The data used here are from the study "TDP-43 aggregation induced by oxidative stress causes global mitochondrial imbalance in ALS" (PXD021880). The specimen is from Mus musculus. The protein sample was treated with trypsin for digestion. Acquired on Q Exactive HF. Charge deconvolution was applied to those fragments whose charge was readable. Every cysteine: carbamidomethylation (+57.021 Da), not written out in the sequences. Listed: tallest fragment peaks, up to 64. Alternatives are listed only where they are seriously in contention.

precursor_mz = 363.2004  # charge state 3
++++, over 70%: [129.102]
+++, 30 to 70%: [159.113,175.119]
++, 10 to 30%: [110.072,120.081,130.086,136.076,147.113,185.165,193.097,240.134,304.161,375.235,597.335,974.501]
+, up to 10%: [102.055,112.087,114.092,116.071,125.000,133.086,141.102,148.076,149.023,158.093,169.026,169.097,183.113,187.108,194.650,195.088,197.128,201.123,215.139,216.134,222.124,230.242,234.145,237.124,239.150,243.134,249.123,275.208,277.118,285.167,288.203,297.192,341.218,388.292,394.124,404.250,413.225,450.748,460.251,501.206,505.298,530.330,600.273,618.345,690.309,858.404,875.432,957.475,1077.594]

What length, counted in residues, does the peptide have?
9 amino acid residues.

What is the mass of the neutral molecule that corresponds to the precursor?
It is 1086.579 Da, since (m/z − 1.00728) × 3 gives that value.

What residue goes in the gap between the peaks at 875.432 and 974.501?
For a gap of 99.069, the match is valine (V), with residue mass 99.068.

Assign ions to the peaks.
Imm-R-17 112.087
y1-17 158.093
y1 175.119
a2 185.165
y4-17^2 237.124
y2 288.203
y3 375.235
y7-17 858.404
y7 875.432
y8-17 957.475
y8 974.501

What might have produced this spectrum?
LVRDNDSLR (prob. 99%)

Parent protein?
Coilin (Coil, Q5SU73), residues 74 to 82.

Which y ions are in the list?
y1, y2, y3, y7 and y8.

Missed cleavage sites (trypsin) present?
Yes, 1: after R3.